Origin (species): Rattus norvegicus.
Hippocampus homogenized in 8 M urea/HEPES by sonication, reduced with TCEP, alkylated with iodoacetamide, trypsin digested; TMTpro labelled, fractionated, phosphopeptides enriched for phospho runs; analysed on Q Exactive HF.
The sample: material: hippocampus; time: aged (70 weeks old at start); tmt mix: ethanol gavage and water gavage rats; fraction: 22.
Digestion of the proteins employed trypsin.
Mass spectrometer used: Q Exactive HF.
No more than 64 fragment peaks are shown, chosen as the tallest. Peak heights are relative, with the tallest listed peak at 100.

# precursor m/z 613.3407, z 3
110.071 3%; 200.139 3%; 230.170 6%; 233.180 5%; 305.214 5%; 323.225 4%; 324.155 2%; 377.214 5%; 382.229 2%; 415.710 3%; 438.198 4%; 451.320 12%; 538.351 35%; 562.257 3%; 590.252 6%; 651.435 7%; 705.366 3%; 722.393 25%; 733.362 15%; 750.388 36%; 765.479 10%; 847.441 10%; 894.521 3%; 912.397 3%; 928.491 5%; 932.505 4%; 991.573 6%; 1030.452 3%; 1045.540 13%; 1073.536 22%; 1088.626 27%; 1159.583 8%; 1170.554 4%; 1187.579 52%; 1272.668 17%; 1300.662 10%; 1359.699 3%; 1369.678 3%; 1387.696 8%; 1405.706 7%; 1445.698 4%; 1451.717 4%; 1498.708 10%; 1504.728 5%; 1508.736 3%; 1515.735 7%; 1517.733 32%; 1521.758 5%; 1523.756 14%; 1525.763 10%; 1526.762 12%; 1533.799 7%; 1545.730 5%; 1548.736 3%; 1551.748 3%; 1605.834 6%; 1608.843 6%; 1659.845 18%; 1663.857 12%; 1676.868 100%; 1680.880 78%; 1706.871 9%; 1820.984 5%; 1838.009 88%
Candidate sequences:
1) (tmtpro)-RC(cam)EPPENISK(tmtpro), 99%
PTMs: a TMTpro tag on the N-terminus, carbamidomethylation on C2 and a TMTpro tag on K10; Share of listed intensity explained: 50%; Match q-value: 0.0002; Measured neutral mass: 1837.000 Da; Order taken from the database: R1-E3
Interpreted peaks:
m/z 1838.009: prec
m/z 1187.579: b7
m/z 750.388: b3
m/z 538.351: y2
m/z 1088.626: y7
m/z 722.393: a3
m/z 1073.536: b6
m/z 1272.668: a8
m/z 733.362: b3-NH3
m/z 1045.540: a6
m/z 451.320: y1
m/z 765.479: y4
m/z 847.441: b4
m/z 1300.662: b8
m/z 1387.696: b9
m/z 1159.583: a7
m/z 651.435: y3
m/z 991.573: y6
m/z 305.214: cleaved tag
m/z 438.198: internal PPEN
m/z 1170.554: b7-NH3
m/z 894.521: y5
m/z 1359.699: y9-H2O
m/z 1369.678: b9-H2O
m/z 415.710: b4-NH3^2
m/z 324.155: internal EPP